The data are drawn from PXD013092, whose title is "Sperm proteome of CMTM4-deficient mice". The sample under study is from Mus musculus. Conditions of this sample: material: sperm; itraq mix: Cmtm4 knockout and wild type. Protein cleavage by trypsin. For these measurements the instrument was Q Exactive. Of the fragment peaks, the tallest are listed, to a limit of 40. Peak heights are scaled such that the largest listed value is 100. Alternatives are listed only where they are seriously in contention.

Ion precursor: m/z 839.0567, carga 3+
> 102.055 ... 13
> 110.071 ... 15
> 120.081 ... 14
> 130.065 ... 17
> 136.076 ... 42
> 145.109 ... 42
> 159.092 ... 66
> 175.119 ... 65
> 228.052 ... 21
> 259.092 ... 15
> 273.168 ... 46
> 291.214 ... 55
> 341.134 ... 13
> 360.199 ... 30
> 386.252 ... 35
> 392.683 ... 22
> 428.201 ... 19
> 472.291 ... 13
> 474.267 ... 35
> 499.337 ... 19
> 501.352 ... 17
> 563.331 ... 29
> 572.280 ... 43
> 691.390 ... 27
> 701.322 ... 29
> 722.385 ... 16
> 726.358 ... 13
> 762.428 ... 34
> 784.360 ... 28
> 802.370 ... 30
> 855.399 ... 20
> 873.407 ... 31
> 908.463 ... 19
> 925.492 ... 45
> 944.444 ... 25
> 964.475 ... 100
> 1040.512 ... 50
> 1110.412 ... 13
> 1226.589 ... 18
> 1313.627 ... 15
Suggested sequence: (itraq4)-TNPDETAAEESWDYAQFQLR
How sure: 0.99
Chemical formula: C107[13C]3H159N28[15N]O39; Precursor error: +2.5 ppm; Protein match: Leukocyte antigen CD37 (Cd37, Q61470); Location: 132-151; Species: Mus musculus; Neutral mass: 2514.148 Da
Ion assignments: 159.092 = W immonium; 175.119 = y1; 1040.512 = y8; 925.492 = y7; 572.280 = b4; 145.109 = tag ion; 136.076 = Y immonium; 762.428 = y6; 873.407 = b7; 360.199 = b2; 802.370 = b6; 701.322 = b5; 563.331 = y4; 784.360 = b6-18; 691.390 = y5; 944.444 = b8; 855.399 = b7-18; 908.463 = y7-17; 1226.589 = y9; 1313.627 = y10; 259.092 = internal-EE; 120.081 = F immonium; 102.055 = E immonium